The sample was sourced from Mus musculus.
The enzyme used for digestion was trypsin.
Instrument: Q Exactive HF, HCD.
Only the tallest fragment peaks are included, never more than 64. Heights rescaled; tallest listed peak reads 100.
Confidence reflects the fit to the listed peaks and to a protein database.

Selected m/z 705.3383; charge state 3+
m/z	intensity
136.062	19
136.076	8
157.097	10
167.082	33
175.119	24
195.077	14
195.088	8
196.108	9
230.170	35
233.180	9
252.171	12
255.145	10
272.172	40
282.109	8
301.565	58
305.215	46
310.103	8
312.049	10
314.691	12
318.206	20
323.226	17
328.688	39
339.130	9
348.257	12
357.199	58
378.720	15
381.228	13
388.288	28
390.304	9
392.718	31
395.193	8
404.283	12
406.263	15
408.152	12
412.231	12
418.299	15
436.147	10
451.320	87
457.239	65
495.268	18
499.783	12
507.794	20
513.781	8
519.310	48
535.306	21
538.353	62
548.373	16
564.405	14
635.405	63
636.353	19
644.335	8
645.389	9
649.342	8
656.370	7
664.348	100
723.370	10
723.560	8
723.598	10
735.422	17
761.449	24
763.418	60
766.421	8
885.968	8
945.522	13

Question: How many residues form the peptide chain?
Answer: It contains 13 residues.

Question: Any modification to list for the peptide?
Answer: Yes. Modification(s): a TMTpro tag on the N-terminus, phosphorylation on S6, phosphorylation on S10 and a TMTpro tag on K13.

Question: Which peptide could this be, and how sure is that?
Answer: [+304.2071]-TEEVLS[+79.9663]PDGS[+79.9663]PSK[+304.2071] (confident)

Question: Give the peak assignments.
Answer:
305.215	tag ion
318.206	y3++
381.228	y5-H3PO4++
406.263	b1
451.320	y1
535.306	b2
538.353	y2
635.405	y3
636.353	a3
664.348	b3
735.422	a4
761.449	y5-H3PO4
763.418	b4
945.522	b6-H3PO4